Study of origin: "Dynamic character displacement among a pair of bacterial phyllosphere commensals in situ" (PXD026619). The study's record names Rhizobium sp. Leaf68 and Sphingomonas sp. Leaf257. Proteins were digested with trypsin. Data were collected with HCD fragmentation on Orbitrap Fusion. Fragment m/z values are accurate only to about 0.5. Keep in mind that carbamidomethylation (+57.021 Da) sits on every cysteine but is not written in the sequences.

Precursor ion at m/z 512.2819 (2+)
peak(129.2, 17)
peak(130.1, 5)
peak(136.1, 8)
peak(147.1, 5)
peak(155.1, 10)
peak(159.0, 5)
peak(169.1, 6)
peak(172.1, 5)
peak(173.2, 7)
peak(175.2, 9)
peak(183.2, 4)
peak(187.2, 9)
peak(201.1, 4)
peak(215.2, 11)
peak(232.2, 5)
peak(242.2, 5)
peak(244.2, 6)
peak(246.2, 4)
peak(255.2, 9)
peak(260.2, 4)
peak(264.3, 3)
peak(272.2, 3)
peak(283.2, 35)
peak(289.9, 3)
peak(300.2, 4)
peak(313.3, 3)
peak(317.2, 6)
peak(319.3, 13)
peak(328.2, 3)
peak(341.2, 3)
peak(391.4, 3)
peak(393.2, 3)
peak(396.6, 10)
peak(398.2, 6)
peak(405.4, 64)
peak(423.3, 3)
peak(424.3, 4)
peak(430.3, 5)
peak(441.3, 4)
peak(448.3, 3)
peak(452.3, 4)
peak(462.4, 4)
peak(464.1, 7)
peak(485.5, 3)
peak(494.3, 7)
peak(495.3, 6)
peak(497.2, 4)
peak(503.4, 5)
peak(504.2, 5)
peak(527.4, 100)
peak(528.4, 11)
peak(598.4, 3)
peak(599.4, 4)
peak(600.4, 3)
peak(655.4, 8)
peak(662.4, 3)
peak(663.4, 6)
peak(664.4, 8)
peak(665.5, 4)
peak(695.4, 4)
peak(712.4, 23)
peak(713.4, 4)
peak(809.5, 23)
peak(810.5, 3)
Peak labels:
175.2 y_1
246.2 y_2
317.2 y_3
430.3 y_4
527.4 y_5
655.4 y_6
712.4 y_7
809.5 y_8
405.4 y_8^2
215.2 b_2
497.2 b_5
300.2 y_3-17
695.4 y_7-17
187.2 a_2
341.2 a_4
528.4 y_5 M+1
713.4 y_7 M+1
810.5 y_8 M+1
What it could be: {"VDPGQPLAAR": 0.99}
Modified residues: none | Molecular formula: C44H74N14O14 | Bonds covered: 8 of 9 | Neutral mass: 1022.549 Da | Residues the ladder does not order: V1-D2